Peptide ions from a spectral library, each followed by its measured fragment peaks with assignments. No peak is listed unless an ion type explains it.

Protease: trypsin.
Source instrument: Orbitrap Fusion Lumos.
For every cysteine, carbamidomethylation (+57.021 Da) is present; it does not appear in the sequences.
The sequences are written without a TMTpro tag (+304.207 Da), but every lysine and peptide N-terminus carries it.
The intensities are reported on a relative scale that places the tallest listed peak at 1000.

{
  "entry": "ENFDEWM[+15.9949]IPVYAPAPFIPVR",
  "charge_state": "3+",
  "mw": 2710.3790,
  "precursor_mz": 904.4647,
  "masses": [159.091, 169.133, 183.148, 197.128, 211.143, 245.128, 334.122, 354.213, 360.191, 364.725, 371.239, 431.228, 434.256, 526.300, 548.299, 695.368, 728.443, 799.483, 810.394, 896.532, 939.436, 967.570, 1097.520, 1125.516, 1130.630, 1208.552, 1229.699, 1272.547, 1321.642, 1326.752, 1385.636, 1439.843],
  "heights": [429, 209, 65, 208, 42, 68, 48, 88, 183, 62, 148, 163, 93, 53, 102, 139, 181, 40, 357, 894, 1000, 268, 37, 223, 299, 114, 72, 247, 58, 900, 107, 80],
  "ion": ["immonium W", "internal PV-CO", "internal IP-CO", "internal PV", "internal IP", "internal PF", "internal WM[+15.9949]", "y3-NH3", "internal PVY", "y6++", "y3", "internal PVYA", "b1", "internal PAPFI", "b2", "b3", "y6", "y7", "b4", "y8", "b5", "y9", "a6", "b6", "y10", "b7-CH4SO", "y11", "b7", "b8-CH4SO", "y12", "b8", "y13"]
}
Probability correct: 99%